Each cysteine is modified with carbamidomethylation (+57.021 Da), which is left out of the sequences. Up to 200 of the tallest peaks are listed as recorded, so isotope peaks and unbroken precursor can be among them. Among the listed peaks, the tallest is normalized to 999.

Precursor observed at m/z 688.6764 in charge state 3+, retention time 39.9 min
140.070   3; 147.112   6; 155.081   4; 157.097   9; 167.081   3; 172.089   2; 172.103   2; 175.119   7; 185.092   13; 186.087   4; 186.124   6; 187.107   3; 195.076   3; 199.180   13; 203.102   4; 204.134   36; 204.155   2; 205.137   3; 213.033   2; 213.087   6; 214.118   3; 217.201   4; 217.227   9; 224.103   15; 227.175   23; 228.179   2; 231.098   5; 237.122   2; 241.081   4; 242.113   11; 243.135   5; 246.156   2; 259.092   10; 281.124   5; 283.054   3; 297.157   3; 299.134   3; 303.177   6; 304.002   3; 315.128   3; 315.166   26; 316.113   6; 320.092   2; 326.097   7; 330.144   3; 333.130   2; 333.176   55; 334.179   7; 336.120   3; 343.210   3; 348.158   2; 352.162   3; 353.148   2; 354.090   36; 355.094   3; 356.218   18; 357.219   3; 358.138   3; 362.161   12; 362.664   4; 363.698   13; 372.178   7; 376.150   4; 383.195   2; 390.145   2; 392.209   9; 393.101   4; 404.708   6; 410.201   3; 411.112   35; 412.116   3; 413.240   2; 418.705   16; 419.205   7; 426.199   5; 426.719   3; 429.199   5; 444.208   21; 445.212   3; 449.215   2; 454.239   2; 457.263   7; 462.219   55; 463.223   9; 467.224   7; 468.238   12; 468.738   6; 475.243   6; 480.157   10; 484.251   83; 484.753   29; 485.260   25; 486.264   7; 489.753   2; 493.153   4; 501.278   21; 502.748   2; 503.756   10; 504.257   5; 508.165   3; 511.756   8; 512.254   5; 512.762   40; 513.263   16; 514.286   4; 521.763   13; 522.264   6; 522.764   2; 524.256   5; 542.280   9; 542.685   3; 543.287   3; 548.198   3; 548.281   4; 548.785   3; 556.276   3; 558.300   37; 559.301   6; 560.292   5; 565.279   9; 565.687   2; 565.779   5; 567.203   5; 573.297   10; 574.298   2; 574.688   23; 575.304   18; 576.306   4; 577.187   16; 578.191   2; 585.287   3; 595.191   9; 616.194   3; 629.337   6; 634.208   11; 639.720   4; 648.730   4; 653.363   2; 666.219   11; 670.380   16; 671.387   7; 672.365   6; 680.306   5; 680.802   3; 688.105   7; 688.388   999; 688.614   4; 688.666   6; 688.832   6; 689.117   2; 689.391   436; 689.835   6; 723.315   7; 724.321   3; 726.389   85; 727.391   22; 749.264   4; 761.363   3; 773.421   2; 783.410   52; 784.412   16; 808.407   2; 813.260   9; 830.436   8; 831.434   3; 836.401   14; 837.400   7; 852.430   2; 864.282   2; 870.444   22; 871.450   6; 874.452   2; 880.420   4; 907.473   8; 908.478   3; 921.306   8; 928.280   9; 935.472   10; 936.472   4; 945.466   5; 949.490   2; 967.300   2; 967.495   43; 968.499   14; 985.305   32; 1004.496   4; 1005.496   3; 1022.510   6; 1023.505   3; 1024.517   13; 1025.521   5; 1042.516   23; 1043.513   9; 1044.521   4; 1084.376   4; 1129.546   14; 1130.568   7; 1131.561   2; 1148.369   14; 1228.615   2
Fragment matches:
y10-18^2: 512.762
y10: 1042.516
b8^2: 418.705
y10-18^2 M+1: 513.263
y11: 1129.546
b8: 836.401
y10-18: 1024.517
y10^2: 521.763
b7^2: 362.161
b9^2: 468.238
b9: 935.472
y5: 573.297
y11^2: 565.279
y10 M+1: 1043.513
b10^2: 511.756
a9: 907.473
y8: 830.436
b7: 723.315
b8^2 M+1: 419.205
b8 M+1: 837.400
y1: 175.119
y10^2 M+1: 522.264
y6: 672.365
b9^2 M+1: 468.738
b10: 1022.510
y9: 945.466
b10^2 M+1: 512.254
y11^2 M+1: 565.779
y10-18 M+1: 1025.521
b10-18: 1004.496
b7^2 M+1: 362.664
y10 M+2: 1044.521
b9 M+1: 936.472
b10-18 M+1: 1005.496
b10 M+1: 1023.505
y5-17: 556.276
y8 M+1: 831.434
a9 M+1: 908.478
b7 M+1: 724.321
y3: 343.210
b10-18^2: 502.748
a8: 808.407
y10^2 M+2: 522.764
y7: 773.421
y4-18: 454.239
y12: 1228.615
y5 M+1: 574.298
Sequences that fit: {"HRDGGEALVSPDGTVTEAPR": "probable, 90%"}
PTMs: none | Error: +2.0 ppm | Bonds covered: 11 of 19 | From protein: Adenosylhomocysteinase 3 (AHCYL2, A6QLP2) | Observed mass: 2063.007 Da | Stretches of unproven order: H1-A7, T16-E17, A18-P19

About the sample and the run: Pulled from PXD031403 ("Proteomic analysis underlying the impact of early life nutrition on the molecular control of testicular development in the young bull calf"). Source organism: Bos taurus. Conditions of this sample: material: testes parenchyma. Peptides were generated by digestion with trypsin. Instrument: Q Exactive; fragmentation: HCD.